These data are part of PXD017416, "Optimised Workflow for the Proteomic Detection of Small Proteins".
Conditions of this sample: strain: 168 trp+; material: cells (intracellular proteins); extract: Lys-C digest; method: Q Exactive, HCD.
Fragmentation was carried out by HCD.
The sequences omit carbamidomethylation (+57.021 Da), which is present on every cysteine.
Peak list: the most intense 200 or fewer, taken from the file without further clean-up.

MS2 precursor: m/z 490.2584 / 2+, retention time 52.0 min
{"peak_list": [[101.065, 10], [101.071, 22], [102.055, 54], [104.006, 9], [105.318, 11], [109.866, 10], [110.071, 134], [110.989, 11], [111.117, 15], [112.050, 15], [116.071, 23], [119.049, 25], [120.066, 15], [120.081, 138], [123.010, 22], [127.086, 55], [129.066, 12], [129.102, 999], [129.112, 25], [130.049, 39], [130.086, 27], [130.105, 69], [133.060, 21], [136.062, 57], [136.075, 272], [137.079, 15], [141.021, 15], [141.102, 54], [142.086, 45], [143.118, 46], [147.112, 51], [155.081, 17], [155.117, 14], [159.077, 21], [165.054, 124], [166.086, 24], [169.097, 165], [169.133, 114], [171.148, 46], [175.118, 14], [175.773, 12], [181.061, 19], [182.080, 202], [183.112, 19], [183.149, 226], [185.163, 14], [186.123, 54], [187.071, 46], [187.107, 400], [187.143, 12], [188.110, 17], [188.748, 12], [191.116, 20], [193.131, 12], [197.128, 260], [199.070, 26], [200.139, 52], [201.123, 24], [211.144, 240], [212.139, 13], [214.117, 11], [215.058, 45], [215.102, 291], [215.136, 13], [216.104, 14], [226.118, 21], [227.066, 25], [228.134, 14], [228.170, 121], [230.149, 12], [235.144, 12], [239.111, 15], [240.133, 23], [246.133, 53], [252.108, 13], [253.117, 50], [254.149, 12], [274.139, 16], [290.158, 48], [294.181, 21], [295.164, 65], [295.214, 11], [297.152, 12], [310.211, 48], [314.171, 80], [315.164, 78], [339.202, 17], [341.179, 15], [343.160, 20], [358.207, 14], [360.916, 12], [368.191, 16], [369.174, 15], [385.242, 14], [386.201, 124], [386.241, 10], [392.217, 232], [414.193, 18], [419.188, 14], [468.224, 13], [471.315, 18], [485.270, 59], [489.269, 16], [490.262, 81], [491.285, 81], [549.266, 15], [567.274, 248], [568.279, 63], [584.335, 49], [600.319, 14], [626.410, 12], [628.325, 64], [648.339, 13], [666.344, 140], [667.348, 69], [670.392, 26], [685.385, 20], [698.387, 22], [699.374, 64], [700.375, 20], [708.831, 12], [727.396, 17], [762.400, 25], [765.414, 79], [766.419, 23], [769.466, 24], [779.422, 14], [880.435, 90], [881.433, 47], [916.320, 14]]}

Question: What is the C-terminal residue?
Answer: The residue is tyrosine (Y).

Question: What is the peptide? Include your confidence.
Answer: VDVVKGEAY - near certain, 99%

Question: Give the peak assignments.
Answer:
m/z 102.055: immonium E
m/z 136.075: immonium Y
m/z 137.079: immonium Y M+1
m/z 182.080: y(1)+
m/z 187.107: a(2)+
m/z 188.110: a(2)+ M+1
m/z 215.102: b(2)+
m/z 216.104: b(2)+ M+1
m/z 253.117: y(2)+
m/z 314.171: b(3)+
m/z 315.164: int. KGE
m/z 386.201: int. KGEA
m/z 549.266: y(5)-H2O+
m/z 567.274: y(5)+
m/z 568.279: y(5)+ M+1
m/z 648.339: y(6)-H2O+
m/z 666.344: y(6)+
m/z 667.348: y(6)+ M+1
m/z 727.396: b(7)+
m/z 765.414: y(7)+
m/z 766.419: y(7)+ M+1
m/z 880.435: y(8)+
m/z 881.433: y(8)+ M+1

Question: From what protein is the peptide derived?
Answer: Dihydrolipoyl dehydrogenase (pdhD, P21880), residues 112 to 120.

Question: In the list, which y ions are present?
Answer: y1, y2, y5, y6, y7 and y8.

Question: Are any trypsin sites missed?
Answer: 1 left uncut: after K5.

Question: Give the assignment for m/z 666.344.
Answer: Assignment for m/z 666.344: y(6)+, i.e. the last 6 residues (VKGEAY), charge 1+.